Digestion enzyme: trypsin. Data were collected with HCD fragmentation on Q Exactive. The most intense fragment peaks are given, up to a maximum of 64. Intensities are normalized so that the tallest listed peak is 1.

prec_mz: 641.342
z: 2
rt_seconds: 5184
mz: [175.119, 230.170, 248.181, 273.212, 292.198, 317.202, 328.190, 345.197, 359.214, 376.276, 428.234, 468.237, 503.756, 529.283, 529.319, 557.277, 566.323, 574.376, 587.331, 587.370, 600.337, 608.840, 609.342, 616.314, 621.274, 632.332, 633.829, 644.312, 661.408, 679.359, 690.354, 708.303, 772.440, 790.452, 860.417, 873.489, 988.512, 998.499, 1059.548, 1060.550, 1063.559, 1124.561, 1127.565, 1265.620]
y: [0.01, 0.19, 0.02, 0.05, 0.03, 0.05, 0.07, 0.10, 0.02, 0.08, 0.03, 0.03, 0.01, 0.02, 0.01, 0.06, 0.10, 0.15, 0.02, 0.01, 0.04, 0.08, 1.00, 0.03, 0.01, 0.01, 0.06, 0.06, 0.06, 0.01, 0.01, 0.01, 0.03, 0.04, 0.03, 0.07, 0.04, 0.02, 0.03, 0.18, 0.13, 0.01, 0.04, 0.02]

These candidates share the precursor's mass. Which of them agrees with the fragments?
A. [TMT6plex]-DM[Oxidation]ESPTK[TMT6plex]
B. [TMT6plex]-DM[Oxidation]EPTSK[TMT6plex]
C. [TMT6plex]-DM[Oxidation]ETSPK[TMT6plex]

A, peptide [TMT6plex]-DM[Oxidation]ESPTK[TMT6plex]. For the b and y ions, the match counts are 7 for A, 5 for B and 5 for C.

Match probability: 0.99
Fragment annotation: 230.170 [intact tag], 317.202 [a1], 345.197 [b1], 376.276 [y1], 428.234 [b2-CH4SO], 557.277 [b3-CH4SO], 574.376 [y3], 609.342 [precursor-CH4SO++], 621.274 [b3], 632.332 [precursor-H2O++], 644.312 [b4-CH4SO], 661.408 [y4], 708.303 [b4], 772.440 [y5-H2O], 790.452 [y5], 873.489 [y6-CH4SO]